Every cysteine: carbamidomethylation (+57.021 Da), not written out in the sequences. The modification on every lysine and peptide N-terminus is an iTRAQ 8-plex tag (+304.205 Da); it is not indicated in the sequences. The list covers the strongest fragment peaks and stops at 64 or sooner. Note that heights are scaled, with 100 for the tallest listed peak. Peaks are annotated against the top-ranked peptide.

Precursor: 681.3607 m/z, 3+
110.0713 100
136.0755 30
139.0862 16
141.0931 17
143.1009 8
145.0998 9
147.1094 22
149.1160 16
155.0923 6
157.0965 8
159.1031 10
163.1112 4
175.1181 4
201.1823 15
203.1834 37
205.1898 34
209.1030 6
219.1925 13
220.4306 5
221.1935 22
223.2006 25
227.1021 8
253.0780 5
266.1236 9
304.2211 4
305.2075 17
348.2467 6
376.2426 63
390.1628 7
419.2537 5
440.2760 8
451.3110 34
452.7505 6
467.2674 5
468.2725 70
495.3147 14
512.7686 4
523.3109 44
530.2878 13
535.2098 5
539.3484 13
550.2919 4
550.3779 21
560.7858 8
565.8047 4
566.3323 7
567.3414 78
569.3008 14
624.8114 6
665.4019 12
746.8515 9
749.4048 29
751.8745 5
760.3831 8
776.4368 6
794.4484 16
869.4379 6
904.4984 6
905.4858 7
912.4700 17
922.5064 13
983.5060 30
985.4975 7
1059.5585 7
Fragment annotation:
  110.0713 immonium H
  136.0755 immonium Y
  209.1030 int AH
  227.1021 int PE
  266.1236 int HQ
  305.2075 cleaved tag
  348.2467 a1
  376.2426 b1
  390.1628 int PEY
  451.3110 y1
  452.7505 y5-H2O^2
  495.3147 a2
  523.3109 b2
  530.2878 y6^2
  550.3779 y2
  560.7858 b7^2
  565.8047 y7^2
  624.8114 b8^2
  665.4019 y3
  746.8515 b10^2
  749.4048 b4
  751.8745 y10-NH3^2
  760.3831 y10^2
  776.4368 y4-H2O
  794.4484 y4
  904.4984 y5-H2O
  905.4858 y5-NH3
  912.4700 b5
  922.5064 y5
  983.5060 b6
  1059.5585 y6
Assignment: AFPEYAHQEDVK (confidence 99%)
Modified residues: only the fixed ones | Calculated mass: 2041.0730 Da | Precursor mass error: -6.2 ppm | Share of listed intensity explained: 53% | Bonds covered: 10 of 11 | Observed mass: 2041.060 Da | Residues whose order the peaks leave open: P3-E4

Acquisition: The sample material stems from Penaeus vannamei. Conditions of this sample: material: hepatopancreas; treatment: white spot syndrome virus infection; time: 12 h post infection. The proteins were cleaved with trypsin. Spectra were acquired on Q Exactive HF.